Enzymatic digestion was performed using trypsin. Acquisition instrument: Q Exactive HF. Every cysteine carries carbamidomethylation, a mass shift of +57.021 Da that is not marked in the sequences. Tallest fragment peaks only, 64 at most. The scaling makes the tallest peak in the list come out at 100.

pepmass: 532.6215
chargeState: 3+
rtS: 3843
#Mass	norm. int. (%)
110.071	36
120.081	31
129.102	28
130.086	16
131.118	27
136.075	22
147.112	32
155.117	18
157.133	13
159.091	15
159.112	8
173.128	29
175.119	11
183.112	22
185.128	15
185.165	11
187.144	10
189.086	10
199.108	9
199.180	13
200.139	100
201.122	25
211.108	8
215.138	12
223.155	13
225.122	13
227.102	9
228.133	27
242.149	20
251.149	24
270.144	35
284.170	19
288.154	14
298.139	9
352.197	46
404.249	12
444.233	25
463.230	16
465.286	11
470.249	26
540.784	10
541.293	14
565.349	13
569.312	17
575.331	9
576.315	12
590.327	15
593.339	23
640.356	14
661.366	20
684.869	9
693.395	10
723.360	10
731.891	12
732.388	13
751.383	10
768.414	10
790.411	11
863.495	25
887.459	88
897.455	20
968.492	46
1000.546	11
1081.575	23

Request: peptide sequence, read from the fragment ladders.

The precursor at m/z 532.6215 with charge 3+ has a neutral mass of 1594.843 Da.

y ions read from the C-terminal end; the starting point is water plus a proton (19.018):
y1 147.112: +128.094 = K
y2 284.170: +137.058 = H
y3 470.249: +186.079 = W
y4 569.312: +99.063 = V
y5 640.356: +71.044 = A
y6 768.414: +128.058 = Q
y7 897.455: +129.041 = E
y8 968.492: +71.037 = A
y9 1081.575: +113.083 = L/I
Subtracting the last y ion from MH+: 514.27 = residues left unassigned

Putting the steps together: <514.27>LAEQAVWHK. This is not a full sequence. Any L could be I.

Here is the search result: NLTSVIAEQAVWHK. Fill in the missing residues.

The gap of 514.27 is NLTSV, calculated 514.275.
The whole peptide comes to 1594.847 Da, against 1594.843 measured.

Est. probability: 99%
What each peak is:
| m/z | ion |
|---|---|
| 110.071 | Imm-H |
| 129.102 | y1-H2O |
| 130.086 | y1-NH3 |
| 147.112 | y1 |
| 159.091 | Imm-W |
| 200.139 | a2 |
| 211.108 | b2-NH3 |
| 228.133 | b2 |
| 270.144 | internal TSV-H2O |
| 284.170 | y2 |
| 288.154 | internal TSV |
| 470.249 | y3 |
| 541.293 | y9^2+ |
| 569.312 | y4 |
| 640.356 | y5 |
| 684.869 | y12^2+ |
| 751.383 | y6-NH3 |
| 768.414 | y6 |
| 897.455 | y7 |
| 968.492 | y8 |
| 1081.575 | y9 |
Probably mixed in: LQTLHIPEAWGTVK (3+), giving b2 242.149, y4 404.249, y5 590.327, b5 593.339, y6 661.366, y7 790.411, y8 887.459, y9 1000.546